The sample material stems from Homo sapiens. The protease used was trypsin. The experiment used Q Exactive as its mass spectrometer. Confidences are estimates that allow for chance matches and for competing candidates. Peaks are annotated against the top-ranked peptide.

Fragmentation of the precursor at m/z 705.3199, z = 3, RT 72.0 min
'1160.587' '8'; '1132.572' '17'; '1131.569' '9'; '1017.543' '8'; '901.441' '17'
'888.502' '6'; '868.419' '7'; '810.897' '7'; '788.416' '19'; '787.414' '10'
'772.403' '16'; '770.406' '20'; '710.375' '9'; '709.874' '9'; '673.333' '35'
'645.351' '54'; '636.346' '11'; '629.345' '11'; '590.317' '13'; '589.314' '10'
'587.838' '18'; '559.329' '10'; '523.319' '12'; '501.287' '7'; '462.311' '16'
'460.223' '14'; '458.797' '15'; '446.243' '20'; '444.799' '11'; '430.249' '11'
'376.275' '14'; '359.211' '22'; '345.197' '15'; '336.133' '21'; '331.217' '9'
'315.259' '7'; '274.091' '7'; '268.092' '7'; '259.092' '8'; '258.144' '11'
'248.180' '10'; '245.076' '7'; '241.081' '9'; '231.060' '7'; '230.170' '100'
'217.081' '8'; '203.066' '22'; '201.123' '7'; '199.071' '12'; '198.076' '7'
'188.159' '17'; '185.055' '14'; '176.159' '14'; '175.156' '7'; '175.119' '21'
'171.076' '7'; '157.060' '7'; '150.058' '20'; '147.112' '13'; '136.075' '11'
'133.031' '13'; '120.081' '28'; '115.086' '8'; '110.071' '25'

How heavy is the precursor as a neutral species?
In daltons, 2112.938, from (m/z − 1.00728) × 3.

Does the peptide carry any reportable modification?
Yes, the peptide carries a TMT 6/10/11-plex tag on the N-terminus and a TMT 6/10/11-plex tag on K4.

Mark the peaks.
y1 at 150.058; b1 at 359.211; b2 at 446.243; b3 at 559.329; b4++ at 458.797; b5++ at 523.319; b6++ at 587.838; b7++ at 645.351; b8++ at 709.874; b10++ at 810.897; b11++ at 868.419; b7-H2O++ at 636.346; a1 at 331.217; cleaved tag at 230.170; b8++ 13C at 710.375

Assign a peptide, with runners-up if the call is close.
(+229.16)-ESLK(+229.16)EEDESDDDNM (0.99)